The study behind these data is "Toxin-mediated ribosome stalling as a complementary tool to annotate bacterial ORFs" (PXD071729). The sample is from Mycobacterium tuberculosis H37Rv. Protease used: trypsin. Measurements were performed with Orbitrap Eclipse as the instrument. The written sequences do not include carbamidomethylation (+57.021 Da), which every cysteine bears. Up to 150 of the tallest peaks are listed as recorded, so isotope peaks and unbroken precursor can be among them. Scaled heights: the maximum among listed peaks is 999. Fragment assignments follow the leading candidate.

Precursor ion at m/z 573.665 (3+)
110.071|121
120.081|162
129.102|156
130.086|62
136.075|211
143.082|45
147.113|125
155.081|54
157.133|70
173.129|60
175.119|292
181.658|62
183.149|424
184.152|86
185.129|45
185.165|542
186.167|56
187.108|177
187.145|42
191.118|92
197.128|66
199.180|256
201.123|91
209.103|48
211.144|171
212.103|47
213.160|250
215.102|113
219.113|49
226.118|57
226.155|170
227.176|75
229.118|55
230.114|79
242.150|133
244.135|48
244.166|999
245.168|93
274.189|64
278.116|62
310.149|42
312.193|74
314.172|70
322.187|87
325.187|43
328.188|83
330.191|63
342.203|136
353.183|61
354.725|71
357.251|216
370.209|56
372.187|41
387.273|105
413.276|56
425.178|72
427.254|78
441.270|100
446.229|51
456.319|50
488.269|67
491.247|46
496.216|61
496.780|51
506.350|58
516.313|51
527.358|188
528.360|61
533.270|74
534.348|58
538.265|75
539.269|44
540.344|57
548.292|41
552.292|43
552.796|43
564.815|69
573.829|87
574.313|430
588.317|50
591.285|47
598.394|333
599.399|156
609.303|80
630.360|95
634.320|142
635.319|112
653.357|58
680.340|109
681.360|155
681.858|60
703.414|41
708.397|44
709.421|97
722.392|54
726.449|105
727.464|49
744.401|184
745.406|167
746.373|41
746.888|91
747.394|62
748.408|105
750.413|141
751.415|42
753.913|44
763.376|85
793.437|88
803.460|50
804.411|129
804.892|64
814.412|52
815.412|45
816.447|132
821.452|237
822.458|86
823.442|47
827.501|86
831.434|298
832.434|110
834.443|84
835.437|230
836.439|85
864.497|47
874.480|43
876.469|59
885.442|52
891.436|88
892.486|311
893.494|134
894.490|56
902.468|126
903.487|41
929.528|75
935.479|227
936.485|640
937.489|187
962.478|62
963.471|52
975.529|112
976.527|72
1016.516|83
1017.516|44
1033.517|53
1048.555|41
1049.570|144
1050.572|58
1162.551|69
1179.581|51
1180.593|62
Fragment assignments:
147.113,y(1) +K
244.166,y(2) +P
357.251,y(3) +L
456.319,y(4) +V
527.358,y(5) +A
598.394,y(6) +A
726.449,y(7) +Q
827.501,y(8) +T
753.913,y(15)^2+
213.160,b(2) +VL
534.348,b(5) +LAH
750.413,b(7) +TD
821.452,b(8) +A
892.486,b(9) +A
129.102,y(1)-H2O
130.086,y(1)-NH3
226.155,y(2)-H2O
709.421,y(7)-NH3
874.480,b(9)-H2O
975.529,b(10)-H2O
488.269,b(10)-H2O^2+
552.292,b(11)-H2O^2+
185.165,a(2)
864.497,a(9)
242.150,internal AAV
310.149,internal AHT
322.187,internal LAH
370.209,internal QAAV
372.187,internal AATQ
425.178,internal AHTD
110.071,imm. H
186.167,a(2) isotope
245.168,y(2) isotope
528.360,y(5) isotope
552.796,b(11)-H2O^2+ isotope
599.399,y(6) isotope
751.415,b(7) isotope
822.458,b(8) isotope
893.494,b(9) isotope
894.490,b(9) 2nd isotope
976.527,b(10)-H2O isotope
Match: VLLAHTDAATQAAVLPK, probability 99%
Modified residues: none
Molecular formula: C77H131N21O23
Calculated mass: 1717.9727 Da
Cleavages seen: 12 of 16
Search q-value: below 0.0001
Protein: Probable transcriptional regulatory protein (Rv2989, O53238)
Protein positions: 140-156
Neutral mass: 1717.973 Da
Order not fixed by the main ion series: V1-L2, L3-H5, T6-D7